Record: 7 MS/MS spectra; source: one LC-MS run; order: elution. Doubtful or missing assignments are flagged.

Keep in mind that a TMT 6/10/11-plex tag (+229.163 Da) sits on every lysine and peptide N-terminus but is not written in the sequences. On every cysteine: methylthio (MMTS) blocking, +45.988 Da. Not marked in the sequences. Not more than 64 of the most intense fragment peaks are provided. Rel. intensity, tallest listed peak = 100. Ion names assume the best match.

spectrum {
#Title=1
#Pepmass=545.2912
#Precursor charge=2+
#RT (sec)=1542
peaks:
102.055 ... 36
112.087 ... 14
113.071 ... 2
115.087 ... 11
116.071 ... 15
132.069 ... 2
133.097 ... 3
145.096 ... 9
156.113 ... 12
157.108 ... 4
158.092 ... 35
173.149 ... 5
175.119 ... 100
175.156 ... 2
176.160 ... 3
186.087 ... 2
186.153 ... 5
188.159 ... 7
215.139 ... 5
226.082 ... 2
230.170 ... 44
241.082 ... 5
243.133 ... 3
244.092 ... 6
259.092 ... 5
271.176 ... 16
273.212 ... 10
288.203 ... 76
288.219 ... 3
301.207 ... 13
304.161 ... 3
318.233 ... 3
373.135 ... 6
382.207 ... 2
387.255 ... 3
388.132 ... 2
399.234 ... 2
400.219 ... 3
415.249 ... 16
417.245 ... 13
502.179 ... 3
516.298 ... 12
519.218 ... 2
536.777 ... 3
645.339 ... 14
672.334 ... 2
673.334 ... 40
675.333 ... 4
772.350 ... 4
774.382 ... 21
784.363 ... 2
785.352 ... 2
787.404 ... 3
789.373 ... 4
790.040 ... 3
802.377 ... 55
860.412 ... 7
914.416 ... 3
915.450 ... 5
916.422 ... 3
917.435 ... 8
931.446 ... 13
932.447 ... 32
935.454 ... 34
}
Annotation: 102.055 = imm. E, 112.087 = imm. R-NH3, 157.108 = y1-H2O, 158.092 = y1-NH3, 175.119 = y1, 215.139 = internal-EL-CO, 226.082 = internal-NE-H2O, 230.170 = whole tag, 241.082 = internal-EE-H2O, 243.133 = internal-EL, 244.092 = internal-NE, 259.092 = internal-EE, 271.176 = y2-NH3, 273.212 = a1, 288.203 = y2, 301.207 = b1, 373.135 = internal-NEE, 387.255 = a2, 388.132 = internal-EEE, 399.234 = y3-H2O, 400.219 = y3-NH3, 415.249 = b2, 417.245 = y3, 502.179 = internal-NEEE, 516.298 = a3, 536.777 = p-NH3++, 645.339 = a4, 673.334 = b4, 675.333 = y5, 772.350 = y6-NH3, 774.382 = a5, 784.363 = b5-H2O, 785.352 = b5-NH3, 789.373 = y6, 802.377 = b5
Hits:
#1 ANEEELR - weak

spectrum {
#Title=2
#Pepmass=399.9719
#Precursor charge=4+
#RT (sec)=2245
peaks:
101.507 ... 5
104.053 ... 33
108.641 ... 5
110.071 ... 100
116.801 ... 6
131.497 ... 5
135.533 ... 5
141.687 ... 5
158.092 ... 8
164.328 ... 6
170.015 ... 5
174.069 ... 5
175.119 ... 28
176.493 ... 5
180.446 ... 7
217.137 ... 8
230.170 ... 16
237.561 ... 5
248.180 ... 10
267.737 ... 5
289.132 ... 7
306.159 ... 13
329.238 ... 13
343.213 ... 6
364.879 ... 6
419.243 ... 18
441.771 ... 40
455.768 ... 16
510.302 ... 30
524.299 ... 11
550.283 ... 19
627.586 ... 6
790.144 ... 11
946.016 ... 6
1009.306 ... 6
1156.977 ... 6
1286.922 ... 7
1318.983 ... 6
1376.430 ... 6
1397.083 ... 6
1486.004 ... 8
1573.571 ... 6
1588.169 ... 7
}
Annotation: 104.053 = imm. M, 110.071 = imm. H, 158.092 = y1-NH3, 175.119 = y1, 230.170 = whole tag, 289.132 = y2-NH3, 306.159 = y2, 329.238 = b1, 343.213 = b4++, 419.243 = y3, 455.768 = b6++, 524.299 = b7++, 550.283 = y4
Hits:
#1 VAERPQHMLMR - strong
PTMs: only the fixed ones
Molecular formula: C65[13C]4H118N21[15N]O17S2
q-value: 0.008
Organism: Oryctolagus cuniculus

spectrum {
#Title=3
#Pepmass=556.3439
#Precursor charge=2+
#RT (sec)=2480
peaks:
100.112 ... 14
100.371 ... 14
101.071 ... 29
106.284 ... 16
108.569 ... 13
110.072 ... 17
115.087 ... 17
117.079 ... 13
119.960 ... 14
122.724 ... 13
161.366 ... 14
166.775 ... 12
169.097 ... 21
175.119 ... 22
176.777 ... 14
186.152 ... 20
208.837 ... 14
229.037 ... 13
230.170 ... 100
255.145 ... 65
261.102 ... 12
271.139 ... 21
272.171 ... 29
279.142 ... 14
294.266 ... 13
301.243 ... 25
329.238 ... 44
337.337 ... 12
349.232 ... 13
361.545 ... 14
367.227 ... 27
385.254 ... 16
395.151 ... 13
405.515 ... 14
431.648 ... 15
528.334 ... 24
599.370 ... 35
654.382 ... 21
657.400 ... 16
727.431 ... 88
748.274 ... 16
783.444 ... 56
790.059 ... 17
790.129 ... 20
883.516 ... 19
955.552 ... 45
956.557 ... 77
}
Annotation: 101.071 = imm. Q, 175.119 = y1, 230.170 = whole tag, 255.145 = y2-NH3, 271.139 = internal-QAA, 272.171 = y2, 301.243 = a1, 329.238 = b1, 385.254 = y3, 528.334 = b3, 599.370 = b4, 727.431 = b5, 783.444 = y7
Hits:
#1 VQAAQLPR - moderate

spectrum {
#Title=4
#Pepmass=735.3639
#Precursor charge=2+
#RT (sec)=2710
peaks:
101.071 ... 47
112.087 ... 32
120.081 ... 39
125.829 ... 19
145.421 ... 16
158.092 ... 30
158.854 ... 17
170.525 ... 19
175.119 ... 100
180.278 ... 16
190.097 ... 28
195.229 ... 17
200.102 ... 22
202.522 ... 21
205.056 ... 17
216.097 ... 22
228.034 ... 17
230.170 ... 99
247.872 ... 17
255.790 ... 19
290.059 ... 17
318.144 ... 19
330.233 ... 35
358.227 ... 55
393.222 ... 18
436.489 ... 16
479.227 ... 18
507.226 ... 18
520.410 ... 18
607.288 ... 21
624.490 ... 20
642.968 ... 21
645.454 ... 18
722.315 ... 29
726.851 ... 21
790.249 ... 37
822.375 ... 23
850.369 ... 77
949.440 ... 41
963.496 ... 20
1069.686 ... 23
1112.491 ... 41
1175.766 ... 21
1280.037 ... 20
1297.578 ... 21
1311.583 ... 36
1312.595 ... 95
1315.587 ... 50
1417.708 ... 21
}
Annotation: 101.071 = imm. Q, 112.087 = imm. R-NH3, 120.081 = imm. F, 158.092 = y1-NH3, 175.119 = y1, 230.170 = whole tag, 330.233 = a1, 358.227 = b1, 393.222 = y3, 479.227 = a2, 507.226 = b2, 607.288 = a3, 722.315 = b4, 726.851 = p-NH3++, 822.375 = a5, 850.369 = b5, 949.440 = b6, 963.496 = y8, 1112.491 = y9
Hits:
#1 QCQSQVQAFR - strong
PTMs: only the fixed ones
Molecular formula: C58[13C]4H101N18[15N]O18S2
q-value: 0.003
Organism: Oryctolagus cuniculus

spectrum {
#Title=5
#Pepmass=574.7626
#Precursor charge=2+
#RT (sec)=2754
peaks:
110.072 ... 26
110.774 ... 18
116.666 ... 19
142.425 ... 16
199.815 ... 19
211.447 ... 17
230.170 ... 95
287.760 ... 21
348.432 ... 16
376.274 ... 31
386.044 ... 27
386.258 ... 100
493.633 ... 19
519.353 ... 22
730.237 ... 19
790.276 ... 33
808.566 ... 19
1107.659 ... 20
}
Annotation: no ion series assigned
Hits: none found

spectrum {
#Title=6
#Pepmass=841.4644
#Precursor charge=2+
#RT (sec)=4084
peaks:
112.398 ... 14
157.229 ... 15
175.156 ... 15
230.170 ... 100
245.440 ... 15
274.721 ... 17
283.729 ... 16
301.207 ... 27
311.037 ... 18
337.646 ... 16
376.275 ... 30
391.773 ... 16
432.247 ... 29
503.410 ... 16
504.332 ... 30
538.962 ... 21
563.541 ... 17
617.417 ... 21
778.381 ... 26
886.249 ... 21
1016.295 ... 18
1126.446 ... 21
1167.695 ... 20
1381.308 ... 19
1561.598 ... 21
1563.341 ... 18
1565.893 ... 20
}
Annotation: 230.170 = whole tag, 301.207 = b1, 376.275 = y1, 432.247 = b2, 504.332 = y2, 617.417 = y3, 778.381 = b5
Hits:
#1 AMMNTWTLQK - strong
PTMs: only the fixed ones
Molecular formula: C69[13C]8H126N16[15N]2O19S2
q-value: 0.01
Organism: Oryctolagus cuniculus

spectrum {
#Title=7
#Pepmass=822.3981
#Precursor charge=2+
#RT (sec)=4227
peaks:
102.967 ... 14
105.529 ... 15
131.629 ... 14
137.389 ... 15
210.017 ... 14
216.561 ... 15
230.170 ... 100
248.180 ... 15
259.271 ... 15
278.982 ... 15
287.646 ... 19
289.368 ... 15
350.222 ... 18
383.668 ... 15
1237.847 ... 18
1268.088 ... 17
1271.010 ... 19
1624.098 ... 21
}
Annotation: no ion series assigned
Hits: no peptide assigned

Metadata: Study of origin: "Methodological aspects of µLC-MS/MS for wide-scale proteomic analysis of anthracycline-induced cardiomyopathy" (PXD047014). Taxon: Oryctolagus cuniculus. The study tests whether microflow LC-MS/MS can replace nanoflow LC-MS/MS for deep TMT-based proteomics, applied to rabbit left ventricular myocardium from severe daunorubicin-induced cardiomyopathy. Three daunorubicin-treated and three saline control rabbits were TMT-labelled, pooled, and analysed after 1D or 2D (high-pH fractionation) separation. LV myocardium lysed in SDC/urea, TCEP/MMTS, acetone precipitation, Lys-C/trypsin digestion, TMT 10-plex labelling and pooling, high-pH reversed-phase fractionation, microflow (HALO C18, 1 mm) or nanoflow LC on Q Exactive Plus, positive mode MS2. Sample conditions: strain: New Zealand White; material: left ventricular myocardium; tmt channels: daunorubicin-treated and saline control, 3 animals each. enzyme=trypsin. The experiment used HCD for fragmentation.